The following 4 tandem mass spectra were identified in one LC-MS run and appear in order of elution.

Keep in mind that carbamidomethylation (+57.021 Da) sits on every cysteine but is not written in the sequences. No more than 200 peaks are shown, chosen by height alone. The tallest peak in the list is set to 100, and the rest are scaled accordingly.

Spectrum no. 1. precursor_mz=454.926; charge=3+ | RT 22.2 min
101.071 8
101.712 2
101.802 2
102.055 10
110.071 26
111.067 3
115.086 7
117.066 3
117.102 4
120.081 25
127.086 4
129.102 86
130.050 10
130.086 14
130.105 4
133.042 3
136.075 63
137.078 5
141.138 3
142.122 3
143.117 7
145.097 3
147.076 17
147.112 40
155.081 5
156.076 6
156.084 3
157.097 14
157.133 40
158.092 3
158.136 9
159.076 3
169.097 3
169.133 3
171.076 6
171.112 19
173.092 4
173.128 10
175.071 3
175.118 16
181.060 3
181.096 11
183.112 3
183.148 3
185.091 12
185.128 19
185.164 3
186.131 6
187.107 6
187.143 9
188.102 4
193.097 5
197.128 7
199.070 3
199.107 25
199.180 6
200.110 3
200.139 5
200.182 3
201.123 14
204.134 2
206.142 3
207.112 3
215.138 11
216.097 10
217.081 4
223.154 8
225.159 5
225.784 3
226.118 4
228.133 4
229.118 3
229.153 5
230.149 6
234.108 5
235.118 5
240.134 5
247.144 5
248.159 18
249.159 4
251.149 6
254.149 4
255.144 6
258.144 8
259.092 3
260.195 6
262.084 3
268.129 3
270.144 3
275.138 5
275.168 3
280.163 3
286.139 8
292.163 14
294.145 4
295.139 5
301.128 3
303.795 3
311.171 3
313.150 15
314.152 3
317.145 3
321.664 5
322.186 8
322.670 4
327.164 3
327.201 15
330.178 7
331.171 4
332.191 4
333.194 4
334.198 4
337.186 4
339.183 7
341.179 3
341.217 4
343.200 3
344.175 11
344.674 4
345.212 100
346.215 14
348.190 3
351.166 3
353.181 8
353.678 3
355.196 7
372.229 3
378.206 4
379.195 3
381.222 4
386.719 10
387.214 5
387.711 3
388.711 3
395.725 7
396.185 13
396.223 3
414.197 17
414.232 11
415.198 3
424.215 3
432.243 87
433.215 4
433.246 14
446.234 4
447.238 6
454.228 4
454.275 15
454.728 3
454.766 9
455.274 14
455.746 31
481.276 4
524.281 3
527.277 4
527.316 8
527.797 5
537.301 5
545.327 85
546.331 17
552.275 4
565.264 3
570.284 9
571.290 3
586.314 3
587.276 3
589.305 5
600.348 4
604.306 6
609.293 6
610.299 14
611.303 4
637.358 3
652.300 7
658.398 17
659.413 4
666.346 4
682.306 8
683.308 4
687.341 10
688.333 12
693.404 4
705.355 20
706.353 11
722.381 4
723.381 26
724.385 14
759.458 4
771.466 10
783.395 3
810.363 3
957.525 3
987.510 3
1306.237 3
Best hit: YKPTNTLLSPTK (0.99)
Mods: none
Backbone bonds with an ion: 9 of 11
Interpreted peaks: 129.102 -> y1-H2O, 130.086 -> y1-NH3, 130.105 -> y1-H2O M+1, 136.075 -> immonium Y, 137.078 -> immonium Y M+1, 147.112 -> y1, 157.097 -> internal SP-CO, 171.112 -> internal PT-CO, 173.128 -> internal LS-CO, 181.096 -> internal PT-H2O, 183.112 -> internal LS-H2O, 185.091 -> internal SP, 187.143 -> internal TL-CO, 188.102 -> internal TN-CO, 197.128 -> internal TL-H2O, 199.107 -> internal PT, 200.110 -> internal PT M+1, 201.123 -> internal LS, 215.138 -> internal TL, 216.097 -> internal TN, 230.149 -> y2-H2O, 248.159 -> y2, 268.129 -> internal SPT-H2O, 275.138 -> b2-NH3, 286.139 -> internal SPT, 292.163 -> b2, 294.145 -> b5-NH3++, 295.139 -> internal PTN-H2O, 313.150 -> internal PTN, 314.152 -> internal PTN M+1, 317.145 -> internal TNT, 327.201 -> y3-H2O, 344.175 -> b6-H2O++, 344.674 -> b6-H2O++ M+1, 345.212 -> y3, 346.215 -> y3 M+1, 353.181 -> b6++, 414.197 -> internal PTNT, 414.232 -> y4-H2O, 415.198 -> internal PTNT M+1, 432.243 -> y4, 433.246 -> y4 M+1, 527.277 -> internal PTNTL, 527.316 -> y5-H2O, 545.327 -> y5, 546.331 -> y5 M+1, 587.276 -> b5-NH3, 600.348 -> y11++, 604.306 -> b5, 687.341 -> b6-H2O, 688.333 -> b6-NH3, 705.355 -> b6, 706.353 -> b6 M+1, 759.458 -> y7, 957.525 -> y9-NH3
Likely co-fragmented peptide: ALLYNGQK [z=2] - 185.128 -> b2, 275.168 -> y2, 332.191 -> y3, 446.234 -> y4, 609.293 -> y5, 722.381 -> y6

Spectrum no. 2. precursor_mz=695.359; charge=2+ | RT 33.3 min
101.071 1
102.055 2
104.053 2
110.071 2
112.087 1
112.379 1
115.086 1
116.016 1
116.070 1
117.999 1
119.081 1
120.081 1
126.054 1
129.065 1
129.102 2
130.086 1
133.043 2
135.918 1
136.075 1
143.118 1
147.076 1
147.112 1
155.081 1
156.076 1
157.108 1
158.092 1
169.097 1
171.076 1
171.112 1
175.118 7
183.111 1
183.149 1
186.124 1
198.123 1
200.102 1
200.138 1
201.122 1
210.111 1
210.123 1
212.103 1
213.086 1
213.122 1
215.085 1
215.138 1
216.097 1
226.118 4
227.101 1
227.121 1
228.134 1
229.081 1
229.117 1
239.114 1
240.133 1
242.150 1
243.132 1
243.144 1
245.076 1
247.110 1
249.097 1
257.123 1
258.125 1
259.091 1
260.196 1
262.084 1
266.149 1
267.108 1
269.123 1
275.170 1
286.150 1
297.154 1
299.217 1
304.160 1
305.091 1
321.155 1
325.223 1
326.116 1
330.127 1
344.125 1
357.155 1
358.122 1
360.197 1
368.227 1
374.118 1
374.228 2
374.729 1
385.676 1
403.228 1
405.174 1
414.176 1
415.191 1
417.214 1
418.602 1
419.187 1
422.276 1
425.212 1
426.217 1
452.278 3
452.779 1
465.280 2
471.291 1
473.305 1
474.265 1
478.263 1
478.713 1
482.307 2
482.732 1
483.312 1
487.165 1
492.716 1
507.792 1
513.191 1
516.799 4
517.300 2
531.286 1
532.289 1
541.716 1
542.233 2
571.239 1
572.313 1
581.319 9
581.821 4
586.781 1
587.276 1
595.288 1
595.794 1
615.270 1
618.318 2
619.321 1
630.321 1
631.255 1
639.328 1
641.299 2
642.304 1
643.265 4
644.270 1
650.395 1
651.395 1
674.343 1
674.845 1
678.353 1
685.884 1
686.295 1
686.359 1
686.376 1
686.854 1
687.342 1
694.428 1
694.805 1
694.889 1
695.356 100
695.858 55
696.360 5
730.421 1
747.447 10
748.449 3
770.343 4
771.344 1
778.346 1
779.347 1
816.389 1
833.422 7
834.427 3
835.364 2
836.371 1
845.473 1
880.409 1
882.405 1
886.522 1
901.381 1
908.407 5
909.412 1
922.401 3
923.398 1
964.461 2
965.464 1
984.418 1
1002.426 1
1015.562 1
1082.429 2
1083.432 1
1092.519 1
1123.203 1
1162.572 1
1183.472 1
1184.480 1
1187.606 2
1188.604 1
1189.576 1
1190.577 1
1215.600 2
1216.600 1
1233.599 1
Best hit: [Acetyl]-ADEERPPAPPLR (0.99)
Mods: acetylation on the N-terminus
Backbone bonds with an ion: 8 of 11
Interpreted peaks: 102.055 -> immonium E, 112.087 -> immonium R-NH3, 157.108 -> y1-H2O, 158.092 -> y1-NH3, 169.097 -> internal PA, 175.118 -> y1, 229.081 -> b2, 245.076 -> internal DE, 259.091 -> internal EE, 266.149 -> internal PPA, 286.150 -> internal ER, 330.127 -> a3, 358.122 -> b3, 368.227 -> y3-NH3, 374.118 -> internal DEE, 374.228 -> y7++, 374.729 -> y7++ M+1, 415.191 -> internal EER, 419.187 -> b7++, 452.278 -> y8++, 452.779 -> y8++ M+1, 465.280 -> y4-NH3, 482.307 -> y4, 483.312 -> y4 M+1, 487.165 -> b4, 507.792 -> y9-H2O++, 516.799 -> y9++, 517.300 -> y9++ M+1, 572.313 -> y10-H2O++, 581.319 -> y10++, 581.821 -> y10++ M+1, 615.270 -> a5, 630.321 -> y11-NH3++, 643.265 -> b5, 644.270 -> b5 M+1, 650.395 -> y6, 651.395 -> y6 M+1, 695.356 -> p++, 695.858 -> p++ M+1, 696.360 -> p++ M+2, 730.421 -> y7-NH3, 747.447 -> y7, 748.449 -> y7 M+1, 880.409 -> a8, 886.522 -> y8-NH3, 908.407 -> b8, 909.412 -> b8 M+1, 1015.562 -> y9-NH3, 1187.606 -> a11, 1188.604 -> a11 M+1, 1215.600 -> b11, 1216.600 -> b11 M+1
Likely co-fragmented peptide: HEFQVEMTCSGCSGAVER [z=3] - 267.108 -> b2, 304.160 -> y2, 403.228 -> y3, 414.176 -> b3, 474.265 -> y4, 531.286 -> y5, 542.233 -> b4, 618.318 -> y6, 641.299 -> b5, 770.343 -> b6, 778.346 -> y7, 835.364 -> y8, 901.381 -> b7, 922.401 -> y9, 1002.426 -> b8, 1082.429 -> y10, 1183.472 -> y11

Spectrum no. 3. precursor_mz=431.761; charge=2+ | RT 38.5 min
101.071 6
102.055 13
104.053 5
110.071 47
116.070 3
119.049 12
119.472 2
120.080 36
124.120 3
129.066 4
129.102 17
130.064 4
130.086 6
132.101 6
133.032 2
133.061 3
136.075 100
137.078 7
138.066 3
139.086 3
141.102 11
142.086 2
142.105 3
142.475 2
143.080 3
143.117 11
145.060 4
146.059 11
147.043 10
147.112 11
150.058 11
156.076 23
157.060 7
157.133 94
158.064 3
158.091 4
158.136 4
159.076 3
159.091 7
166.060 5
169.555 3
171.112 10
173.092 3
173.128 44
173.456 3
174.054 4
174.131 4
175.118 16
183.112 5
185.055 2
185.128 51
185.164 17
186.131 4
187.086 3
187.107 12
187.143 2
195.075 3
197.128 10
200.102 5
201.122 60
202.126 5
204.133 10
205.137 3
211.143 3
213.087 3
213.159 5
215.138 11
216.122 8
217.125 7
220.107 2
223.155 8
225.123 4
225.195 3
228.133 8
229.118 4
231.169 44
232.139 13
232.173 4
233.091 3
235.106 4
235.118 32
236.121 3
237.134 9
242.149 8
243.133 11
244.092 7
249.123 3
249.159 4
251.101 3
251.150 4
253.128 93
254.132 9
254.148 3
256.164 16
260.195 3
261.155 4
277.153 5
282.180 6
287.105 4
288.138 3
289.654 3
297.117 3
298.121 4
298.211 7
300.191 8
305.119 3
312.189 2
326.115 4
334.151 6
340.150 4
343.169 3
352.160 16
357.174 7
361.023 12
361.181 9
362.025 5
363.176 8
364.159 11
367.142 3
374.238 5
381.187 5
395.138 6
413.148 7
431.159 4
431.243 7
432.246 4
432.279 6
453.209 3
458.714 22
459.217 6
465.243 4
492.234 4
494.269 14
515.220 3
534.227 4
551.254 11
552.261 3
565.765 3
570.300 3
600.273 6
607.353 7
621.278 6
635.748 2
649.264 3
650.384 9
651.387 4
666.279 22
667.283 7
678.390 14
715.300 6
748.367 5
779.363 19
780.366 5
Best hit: ALAILQPH (0.99)
Mods: none
Backbone bonds with an ion: 6 of 7
Interpreted peaks: 101.071 -> immonium Q, 110.071 -> immonium H, 138.066 -> y1-H2O, 156.076 -> y1, 157.133 -> a2, 158.136 -> a2 M+1, 185.128 -> b2, 186.131 -> b2 M+1, 235.118 -> y2-H2O, 236.121 -> y2-H2O M+1, 253.128 -> y2, 254.132 -> y2 M+1, 256.164 -> b3, 298.211 -> internal LAI, 363.176 -> y3-H2O, 364.159 -> y3-NH3, 381.187 -> y3, 494.269 -> y4, 607.353 -> y5, 678.390 -> y6

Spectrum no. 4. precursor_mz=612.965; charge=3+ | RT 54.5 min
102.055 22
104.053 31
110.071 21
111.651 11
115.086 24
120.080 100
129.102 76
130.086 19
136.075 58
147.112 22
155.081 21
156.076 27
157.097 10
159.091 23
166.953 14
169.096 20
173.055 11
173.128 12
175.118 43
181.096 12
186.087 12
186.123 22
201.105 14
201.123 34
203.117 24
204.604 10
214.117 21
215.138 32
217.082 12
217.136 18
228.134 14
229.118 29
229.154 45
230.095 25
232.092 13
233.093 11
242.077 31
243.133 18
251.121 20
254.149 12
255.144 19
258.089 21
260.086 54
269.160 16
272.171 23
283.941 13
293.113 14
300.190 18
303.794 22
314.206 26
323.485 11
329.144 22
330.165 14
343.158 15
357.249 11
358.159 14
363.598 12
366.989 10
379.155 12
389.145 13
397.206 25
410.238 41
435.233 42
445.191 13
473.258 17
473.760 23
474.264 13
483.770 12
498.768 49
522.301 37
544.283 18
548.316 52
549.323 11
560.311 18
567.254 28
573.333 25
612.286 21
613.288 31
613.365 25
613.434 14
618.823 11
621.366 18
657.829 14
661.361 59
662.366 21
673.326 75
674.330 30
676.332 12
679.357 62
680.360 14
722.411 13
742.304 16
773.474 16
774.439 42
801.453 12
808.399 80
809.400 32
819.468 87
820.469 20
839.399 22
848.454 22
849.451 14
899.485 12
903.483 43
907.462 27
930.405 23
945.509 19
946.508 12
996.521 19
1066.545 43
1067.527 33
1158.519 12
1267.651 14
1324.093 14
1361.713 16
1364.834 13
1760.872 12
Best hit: KTAGWEPCVEMLYPR (0.99)
Mods: only the fixed ones
Backbone bonds with an ion: 9 of 14
Interpreted peaks: 102.055 -> immonium E, 104.053 -> immonium M, 136.075 -> immonium Y, 159.091 -> immonium W, 175.118 -> y1, 255.144 -> y2-NH3, 272.171 -> y2, 389.145 -> internal CVE, 435.233 -> y3, 544.283 -> b5, 548.316 -> y4, 549.323 -> y4 M+1, 673.326 -> b6, 674.330 -> b6 M+1, 679.357 -> y5, 680.360 -> y5 M+1, 808.399 -> y6, 809.400 -> y6 M+1, 907.462 -> y7, 930.405 -> b8, 1158.519 -> b10

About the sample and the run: Sample source (organism): Actinia fragacea. Conditions of this sample: extract: SDT buffer protein extract, trypsin digest. Cleaved with trypsin. Measured on Q Exactive HF.